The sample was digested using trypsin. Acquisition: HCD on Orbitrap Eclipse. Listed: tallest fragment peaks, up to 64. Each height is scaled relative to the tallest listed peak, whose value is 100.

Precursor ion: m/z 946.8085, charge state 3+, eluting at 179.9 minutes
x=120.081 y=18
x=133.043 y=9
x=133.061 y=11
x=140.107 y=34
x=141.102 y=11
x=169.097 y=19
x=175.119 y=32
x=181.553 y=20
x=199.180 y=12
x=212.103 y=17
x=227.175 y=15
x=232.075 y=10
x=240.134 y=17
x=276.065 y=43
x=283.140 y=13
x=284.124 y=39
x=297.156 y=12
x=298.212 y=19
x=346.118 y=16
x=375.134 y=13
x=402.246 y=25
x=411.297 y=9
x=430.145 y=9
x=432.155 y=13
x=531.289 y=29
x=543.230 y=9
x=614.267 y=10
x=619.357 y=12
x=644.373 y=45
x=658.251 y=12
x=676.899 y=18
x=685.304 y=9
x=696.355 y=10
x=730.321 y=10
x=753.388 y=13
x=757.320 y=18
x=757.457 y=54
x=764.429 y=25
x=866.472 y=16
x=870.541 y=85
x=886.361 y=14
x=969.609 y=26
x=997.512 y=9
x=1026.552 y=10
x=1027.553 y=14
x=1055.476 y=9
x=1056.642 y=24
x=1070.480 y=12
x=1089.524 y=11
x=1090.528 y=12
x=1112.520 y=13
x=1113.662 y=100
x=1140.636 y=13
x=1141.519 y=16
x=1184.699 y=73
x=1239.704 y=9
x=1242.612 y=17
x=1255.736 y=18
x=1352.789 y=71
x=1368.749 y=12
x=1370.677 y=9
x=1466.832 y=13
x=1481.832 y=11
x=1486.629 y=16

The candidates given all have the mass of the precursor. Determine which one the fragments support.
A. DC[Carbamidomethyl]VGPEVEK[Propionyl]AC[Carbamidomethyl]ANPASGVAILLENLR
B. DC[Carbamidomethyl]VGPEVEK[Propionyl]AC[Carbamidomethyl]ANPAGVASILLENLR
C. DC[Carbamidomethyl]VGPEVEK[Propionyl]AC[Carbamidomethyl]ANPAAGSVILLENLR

It's C: DC[Carbamidomethyl]VGPEVEK[Propionyl]AC[Carbamidomethyl]ANPAAGSVILLENLR.

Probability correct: 0.90
Annotation: 175.119 [y1], 402.246 [y3], 531.289 [y4], 644.373 [y5], 757.457 [y6], 870.541 [y7], 969.609 [y8], 1056.642 [y9], 1113.662 [y10], 1184.699 [y11], 1255.736 [y12], 1352.789 [y13], 676.899 [y13^2+], 1466.832 [y14], 276.065 [b2], 375.134 [b3], 432.155 [b4], 658.251 [b6], 757.320 [b7], 886.361 [b8], 1070.480 [b9], 1141.519 [b10], 1486.629 [b13], 1089.524 [b21-NH3^2+], 141.102 [internal PA-CO], 169.097 [internal PA], 199.180 [internal IL-CO], 212.103 [internal NP], 227.175 [internal IL], 232.075 [internal AC[Carbamidomethyl]], 240.134 [internal PAA], 283.140 [internal ANP], 284.124 [internal GPE], 297.156 [internal PAAG], 346.118 [internal C[Carbamidomethyl]AN], 133.043 [imm(C(cam))]